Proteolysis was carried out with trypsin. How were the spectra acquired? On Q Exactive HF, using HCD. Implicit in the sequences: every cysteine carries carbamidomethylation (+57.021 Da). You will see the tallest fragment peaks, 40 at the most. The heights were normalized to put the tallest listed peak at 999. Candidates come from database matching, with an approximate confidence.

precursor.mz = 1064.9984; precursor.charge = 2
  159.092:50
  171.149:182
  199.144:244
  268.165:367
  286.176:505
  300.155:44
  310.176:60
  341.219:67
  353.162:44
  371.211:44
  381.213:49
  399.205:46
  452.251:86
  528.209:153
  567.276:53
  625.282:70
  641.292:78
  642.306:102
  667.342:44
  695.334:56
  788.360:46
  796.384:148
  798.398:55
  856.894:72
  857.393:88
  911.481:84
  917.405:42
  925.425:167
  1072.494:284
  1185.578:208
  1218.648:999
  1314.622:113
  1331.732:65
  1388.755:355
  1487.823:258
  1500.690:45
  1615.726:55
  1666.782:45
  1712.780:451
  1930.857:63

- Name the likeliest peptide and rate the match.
  1) VVSMPS(fo)WELFETQDAAYK, probability 90%

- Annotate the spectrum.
  159.092 (imm(W)), 171.149 (a2), 199.144 (b2), 268.165 (b3-H2O), 286.176 (b3), 310.176 (y2), 381.213 (y3), 399.205 (b4-H2O), 452.251 (y4), 528.209 (PS(fo)WE internal), 567.276 (y5), 641.292 (PS(fo)WEL internal), 695.334 (y6), 788.360 (PS(fo)WELF internal), 796.384 (y7), 856.894 (y14(2+)), 857.393 (y14(2+) M+1), 925.425 (y8), 1072.494 (y9), 1185.578 (y10), 1314.622 (y11), 1500.690 (y12), 1615.726 (y13), 1712.780 (y14), 1930.857 (y16)

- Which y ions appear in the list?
  y2, y3, y4, y5, y6, y7, y8, y9, y10, y11, y12, y13, y14 and y16.

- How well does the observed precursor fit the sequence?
  Calculation gives m/z 1064.9984, hence an error of 0.0 ppm.

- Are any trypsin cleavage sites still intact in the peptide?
  It has none.